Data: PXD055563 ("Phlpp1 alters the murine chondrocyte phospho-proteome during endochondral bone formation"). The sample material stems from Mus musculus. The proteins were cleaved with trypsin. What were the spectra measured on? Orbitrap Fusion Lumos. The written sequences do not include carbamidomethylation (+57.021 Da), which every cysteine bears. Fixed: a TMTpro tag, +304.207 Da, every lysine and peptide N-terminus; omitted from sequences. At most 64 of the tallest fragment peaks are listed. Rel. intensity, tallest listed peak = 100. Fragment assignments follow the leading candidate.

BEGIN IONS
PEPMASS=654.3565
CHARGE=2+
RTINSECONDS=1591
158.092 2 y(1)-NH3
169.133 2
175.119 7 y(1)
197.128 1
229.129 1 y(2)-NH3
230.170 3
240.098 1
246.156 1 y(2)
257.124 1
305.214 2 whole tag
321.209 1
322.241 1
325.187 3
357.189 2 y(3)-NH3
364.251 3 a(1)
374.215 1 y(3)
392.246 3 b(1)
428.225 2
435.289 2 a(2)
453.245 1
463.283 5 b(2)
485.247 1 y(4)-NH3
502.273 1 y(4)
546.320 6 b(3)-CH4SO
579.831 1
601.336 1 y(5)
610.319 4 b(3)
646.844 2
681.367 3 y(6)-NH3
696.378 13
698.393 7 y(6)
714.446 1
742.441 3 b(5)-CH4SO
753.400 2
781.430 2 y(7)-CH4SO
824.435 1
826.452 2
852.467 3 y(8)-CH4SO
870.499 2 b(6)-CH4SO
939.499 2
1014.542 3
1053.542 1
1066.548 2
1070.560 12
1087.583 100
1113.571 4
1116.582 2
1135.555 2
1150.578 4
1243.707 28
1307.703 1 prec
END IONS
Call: SAM(+15.99)PVQQAR
P(correct): 99%
Monoisotopic mass: 1306.6988 Da
Error: -0.3 ppm
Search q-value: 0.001
Protein match: Protein transport protein Sec23B (Sec23b, Q9D662)
Taxon: Mus musculus
Measured neutral mass: 1306.698 Da
Order not fixed by the main ion series: none